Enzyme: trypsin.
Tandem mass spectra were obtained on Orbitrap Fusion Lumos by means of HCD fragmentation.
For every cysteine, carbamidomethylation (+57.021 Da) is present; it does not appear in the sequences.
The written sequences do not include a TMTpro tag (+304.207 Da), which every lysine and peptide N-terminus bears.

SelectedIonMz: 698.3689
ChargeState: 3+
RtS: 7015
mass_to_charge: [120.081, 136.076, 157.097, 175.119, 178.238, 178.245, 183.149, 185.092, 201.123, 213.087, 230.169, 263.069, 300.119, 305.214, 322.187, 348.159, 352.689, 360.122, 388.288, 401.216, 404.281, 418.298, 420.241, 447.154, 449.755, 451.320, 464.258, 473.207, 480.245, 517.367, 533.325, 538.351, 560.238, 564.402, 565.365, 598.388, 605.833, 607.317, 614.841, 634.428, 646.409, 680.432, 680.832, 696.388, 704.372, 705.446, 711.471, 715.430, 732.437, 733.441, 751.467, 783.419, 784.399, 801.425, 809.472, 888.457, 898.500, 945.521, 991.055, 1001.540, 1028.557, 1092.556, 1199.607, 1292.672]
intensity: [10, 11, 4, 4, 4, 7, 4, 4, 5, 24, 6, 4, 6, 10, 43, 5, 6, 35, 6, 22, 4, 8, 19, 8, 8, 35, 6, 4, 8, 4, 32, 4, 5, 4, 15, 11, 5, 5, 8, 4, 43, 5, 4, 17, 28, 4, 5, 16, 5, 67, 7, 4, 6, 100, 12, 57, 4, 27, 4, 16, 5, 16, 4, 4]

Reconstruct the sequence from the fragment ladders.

The neutral mass calculated from the precursor m/z 698.3689 and charge 3+ is 2092.085 Da.

The y-ion series, read from the C-terminus, with a start of 19.018 (water plus a proton):
y1 175.119: +156.101 = R
y2 322.187: +147.068 = F
y ion 607.317: +285.130 = possibly E + R, or V + W
y ion 704.372: +97.055 = P
y ion 801.425: +97.053 = P
y ion 888.457: +87.032 = S
y ion 1001.540: +113.083 = L/I
Interval from the last y ion to the full peptide (MH+): 1091.55 = an open gap

Stepping through the b ions from the N-terminus, beginning from a proton (1.007):
b1 420.241: +419.234 = D with the terminal +304.21
b2 533.325: +113.084 = L/I
b3 646.409: +113.084 = L/I
b4 733.441: +87.032 = S
b6 945.521: +212.080 = possibly D + P
b7 1092.556: +147.035 = M(+15.99)
b9 1292.672: +200.116 = possibly L/I + S, or T + V

That gives DLLS[gap 212.080]M(ox)LSPP[gap 285.130]FR; these steps do not settle the rest. Leu and Ile weigh the same, so both are written L.

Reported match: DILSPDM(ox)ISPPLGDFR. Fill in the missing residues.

212.080 Da is PD, whose residues add up to 212.080.
285.130 Da is LGD, whose residues add up to 285.132.
The peptide's calculated mass is 2092.084 Da.

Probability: 0.99
Annotated peaks:
175.12: y1
322.19: y2
607.32: y5
704.37: y6
352.69: y6++
801.43: y7
401.22: y7++
888.46: y8
1001.54: y9
680.83: y12++
420.24: b1
533.33: b2
646.41: b3
733.44: b4
945.52: b6
1092.56: b7
1292.67: b9
783.42: y7-H2O
784.40: y7-NH3
1199.61: y11-CH4SO
715.43: b4-H2O
1028.56: b7-CH4SO
705.45: a4
157.10: int SP-CO
185.09: int SP
201.12: int LS
213.09: int PD
263.07: int DM(ox)
300.12: int SPD
348.16: int M(ox)IS
360.12: int PDM(ox)
447.15: int SPDM(ox)
473.21: int PDM(ox)I
480.25: int PPLGD
560.24: int PDM(ox)IS
120.08: immonium F
305.21: intact tag